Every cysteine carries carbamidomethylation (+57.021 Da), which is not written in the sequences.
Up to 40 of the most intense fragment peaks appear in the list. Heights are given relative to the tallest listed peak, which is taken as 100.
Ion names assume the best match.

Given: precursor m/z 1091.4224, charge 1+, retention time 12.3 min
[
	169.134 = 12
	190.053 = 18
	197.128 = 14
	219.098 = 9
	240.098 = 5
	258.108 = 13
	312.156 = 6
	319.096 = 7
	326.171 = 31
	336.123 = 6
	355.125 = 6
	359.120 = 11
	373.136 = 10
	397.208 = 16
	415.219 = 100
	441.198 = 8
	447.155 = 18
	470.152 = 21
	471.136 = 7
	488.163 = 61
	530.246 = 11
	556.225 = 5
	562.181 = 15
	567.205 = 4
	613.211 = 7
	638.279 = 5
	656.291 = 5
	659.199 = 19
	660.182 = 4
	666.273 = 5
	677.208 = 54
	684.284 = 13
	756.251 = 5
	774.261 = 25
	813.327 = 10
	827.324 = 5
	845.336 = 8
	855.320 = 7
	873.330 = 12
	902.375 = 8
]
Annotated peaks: y2 +EA at 219.10, y4 +PV at 415.22, y5 +D at 530.25, y8 +EQD at 902.38, b1 +(ac)-M(ox) at 190.05, b2 +E at 319.10, b3 +Q at 447.16, b4 +D at 562.18, b5 +D at 677.21, b6 +P at 774.26, b7 +V at 873.33, y4-18 at 397.21, b5-64 at 613.21, b5-18 at 659.20, b5-17 at 660.18, b6-18 at 756.25, b7-18 at 855.32, a7 at 845.34, int PV-28 at 169.13, int PV at 197.13, int EQ-18 at 240.10, int EQ at 258.11, int DPV at 312.16, int PVE at 326.17, int EQD-18 at 355.13, int QDD at 359.12, int EQD at 373.14, int DPVE at 441.20, int EQDD at 488.16
Best match: (ac)-M(ox)EQDDPVEA, 0.99
PTMs: acetylation on the N-terminus and oxidation on M1
Chemical formula: C43H66N10O21S
Theoretical neutral mass: 1090.4125 Da
Explained intensity: 86%
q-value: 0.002
Precursor neutral mass: 1090.415 Da

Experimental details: Derived from Homo sapiens. Recorded for this sample: strain: A375; material: melanoma cells; extract: MHC class I immunopeptides (mild acid elution); method: Orbitrap Astral, data dependent acquisition. Undigested sample; no protease applied. Fragmentation by HCD.